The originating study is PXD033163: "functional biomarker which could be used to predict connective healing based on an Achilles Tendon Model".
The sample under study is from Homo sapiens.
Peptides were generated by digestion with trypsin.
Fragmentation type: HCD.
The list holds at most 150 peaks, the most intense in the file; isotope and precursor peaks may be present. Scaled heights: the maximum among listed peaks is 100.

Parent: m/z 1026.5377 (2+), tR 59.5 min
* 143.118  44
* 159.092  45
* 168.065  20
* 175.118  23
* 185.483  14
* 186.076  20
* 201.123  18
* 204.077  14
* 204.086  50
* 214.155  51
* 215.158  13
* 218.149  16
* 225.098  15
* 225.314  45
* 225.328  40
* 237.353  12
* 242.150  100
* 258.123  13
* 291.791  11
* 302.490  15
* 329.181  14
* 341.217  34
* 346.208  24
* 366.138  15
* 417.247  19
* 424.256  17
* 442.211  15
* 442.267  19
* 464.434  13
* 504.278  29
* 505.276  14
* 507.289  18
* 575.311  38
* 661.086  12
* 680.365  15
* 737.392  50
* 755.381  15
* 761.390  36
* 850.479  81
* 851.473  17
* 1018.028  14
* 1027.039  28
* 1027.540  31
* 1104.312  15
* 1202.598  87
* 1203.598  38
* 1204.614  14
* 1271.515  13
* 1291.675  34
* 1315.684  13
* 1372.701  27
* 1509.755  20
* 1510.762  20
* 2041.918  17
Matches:
1. [Carbamidomethyl]-LAVTTHGLPC[Carbamidomethyl]LAWASAQAK: 70%
2. anything else: 30%
Ions assigned:
| m/z | ion |
|---|---|
| 143.118 | a1+ |
| 159.092 | imm W |
| 201.123 | y2-NH3+ |
| 214.155 | a2+ |
| 215.158 | a2+ 13C |
| 218.149 | y2+ |
| 242.150 | b2+ |
| 258.123 | int(AW) |
| 329.181 | y3-NH3+ |
| 341.217 | b3+ |
| 346.208 | y3+ |
| 417.247 | y4+ |
| 424.256 | b4-H2O+ |
| 442.211 | int(PC[Carbamidomethyl]LA) |
| 442.267 | b4+ |
| 504.278 | y5+ |
| 575.311 | y6+ |
| 680.365 | b6+ |
| 737.392 | b7+ |
| 755.381 | y14++ |
| 761.390 | y7+ |
| 850.479 | b8+ |
| 1018.028 | p-NH3++ |
| 1202.598 | y11+ |
| 1203.598 | y11+ 13C |
| 1291.675 | b12+ |
| 1315.684 | y12+ |
| 1372.701 | y13+ |
| 1509.755 | y14+ |
| 1510.762 | y14+ 13C |